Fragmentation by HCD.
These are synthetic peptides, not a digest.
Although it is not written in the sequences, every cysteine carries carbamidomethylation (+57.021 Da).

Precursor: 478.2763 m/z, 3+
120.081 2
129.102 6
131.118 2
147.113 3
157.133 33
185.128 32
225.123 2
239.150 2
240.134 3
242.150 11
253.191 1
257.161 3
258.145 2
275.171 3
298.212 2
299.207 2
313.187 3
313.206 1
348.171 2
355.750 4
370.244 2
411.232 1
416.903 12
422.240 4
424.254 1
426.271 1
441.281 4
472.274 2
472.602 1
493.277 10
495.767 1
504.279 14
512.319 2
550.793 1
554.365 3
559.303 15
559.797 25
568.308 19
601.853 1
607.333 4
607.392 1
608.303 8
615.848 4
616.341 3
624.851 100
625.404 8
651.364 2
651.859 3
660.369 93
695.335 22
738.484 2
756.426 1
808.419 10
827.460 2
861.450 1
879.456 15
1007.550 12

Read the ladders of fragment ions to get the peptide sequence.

Neutral mass 1431.807 Da (precursor m/z 478.2763, 3+).

y ladder, read from the C-terminal end, beginning with water plus a proton (19.018):
y1 147.113: +128.095 = K
y2 275.171: +128.058 = Q
y3 422.240: +147.069 = F
y4 493.277: +71.037 = A
y5 608.303: +115.026 = D
y6 695.335: +87.032 = S
y7 808.419: +113.084 = L/I
y8 879.456: +71.037 = A
y9 1007.550: +128.094 = K
Delta mass, final y ion to intact peptide (MH+): 425.26 = an open gap

b ladder from the N-terminus, baseline proton = 1.007:
b2 185.128: +184.121 = a gap, perhaps A + L/I
b3 298.212: +113.084 = L/I
b4 426.271: +128.059 = Q
b5 554.365: +128.094 = K
b6 625.404: +71.039 = A
b7 738.484: +113.080 = L/I

Result: <gap 184.121>LQKALSDAFQK, incomplete where a mass is shown. Any L could be I.

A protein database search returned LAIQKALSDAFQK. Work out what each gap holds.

184.121 = LA (calculated 184.121)
Peptide mass: 1431.809 Da (calculated).

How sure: 0.99
Interpreted peaks:
  624.851 y11^2
  660.369 y12^2
  157.133 a2
  185.128 b2
  559.797 y10-17^2
  695.335 y6
  568.308 y10^2
  879.456 y8
  559.303 y10-18^2
  504.279 y9^2
  416.903 y11^3
  1007.550 y9
  242.150 int IQ
  493.277 y4
  808.419 y7
  608.303 y5
  625.404 b6
  129.102 y1-18
  422.240 y3
  441.281 int AIQK
  615.848 y11-18^2
  554.365 b5
  275.171 y2
  651.859 y12-17^2
  147.113 y1
  616.341 y11-17^2
  257.161 y2-18
  313.187 int AIQ
  472.274 precursor-18^3
  298.212 b3
  738.484 b7
  120.081 F immonium
  348.171 y6^2
  370.244 int IQK
  651.364 y12-18^2
  258.145 y2-17
  313.206 b6^2
  861.450 y8-18
  607.392 b6-18
  426.271 b4
  472.602 precursor-17^3
  495.767 y9-17^2